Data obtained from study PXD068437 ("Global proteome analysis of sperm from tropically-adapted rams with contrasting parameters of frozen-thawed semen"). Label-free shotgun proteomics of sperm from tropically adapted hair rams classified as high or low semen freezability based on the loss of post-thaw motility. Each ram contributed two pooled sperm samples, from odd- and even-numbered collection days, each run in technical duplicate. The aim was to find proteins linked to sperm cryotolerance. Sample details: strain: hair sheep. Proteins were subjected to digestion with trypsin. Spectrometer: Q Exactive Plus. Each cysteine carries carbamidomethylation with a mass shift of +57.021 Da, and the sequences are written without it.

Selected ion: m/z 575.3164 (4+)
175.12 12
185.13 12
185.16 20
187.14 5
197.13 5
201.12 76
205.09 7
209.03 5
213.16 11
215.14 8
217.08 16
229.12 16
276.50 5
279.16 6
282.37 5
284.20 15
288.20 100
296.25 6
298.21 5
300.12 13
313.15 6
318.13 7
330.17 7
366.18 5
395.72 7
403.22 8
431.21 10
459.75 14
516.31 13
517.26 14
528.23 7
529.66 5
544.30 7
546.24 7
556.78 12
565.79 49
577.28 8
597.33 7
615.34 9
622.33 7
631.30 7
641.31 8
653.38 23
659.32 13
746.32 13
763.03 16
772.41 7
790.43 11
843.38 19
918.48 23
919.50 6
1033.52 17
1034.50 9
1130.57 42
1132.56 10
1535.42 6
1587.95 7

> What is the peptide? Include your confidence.
DITDTLLAIVIPN[Deamidated]GAHHLDLR 99%

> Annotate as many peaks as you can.
175.12: y1 | 185.13: int(LA) | 185.16: int(IV-CO) | 187.14: int(IT-CO) | 201.12: a2 | 213.16: int(IV) | 215.14: int(IT) | 217.08: int(TD) | 229.12: b2 | 284.20: int(AIV) | 288.20: y2 | 298.21: int(LLA) | 300.12: int(TDT-H2O) | 318.13: int(TDT) | 330.17: b3 | 366.18: int(HLD) | 395.72: y6++ | 403.22: y3 | 431.21: int(ITDT) | 459.75: y8++ | 516.31: y4 | 517.26: y9++ | 528.23: b5-H2O | 546.24: b5 | 556.78: y10-H2O++ | 565.79: y10++ | 622.33: y11++ | 641.31: b6-H2O | 653.38: y5 | 659.32: b6 | 772.41: b7 | 790.43: y6 | 918.48: y8 | 1033.52: y9 | 1130.57: y10

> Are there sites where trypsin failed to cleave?
The peptide contains none.

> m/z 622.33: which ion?
That's y11++ at m/z 622.33, in other words the last 11 residues (IPNGAHHLDLR), charge 2+.

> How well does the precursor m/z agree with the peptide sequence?
Theoretical m/z = 575.3168, thus error = -0.6 ppm.

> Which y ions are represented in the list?
y1, y2, y3, y4, y5, y6, y8, y9, y10 and y11.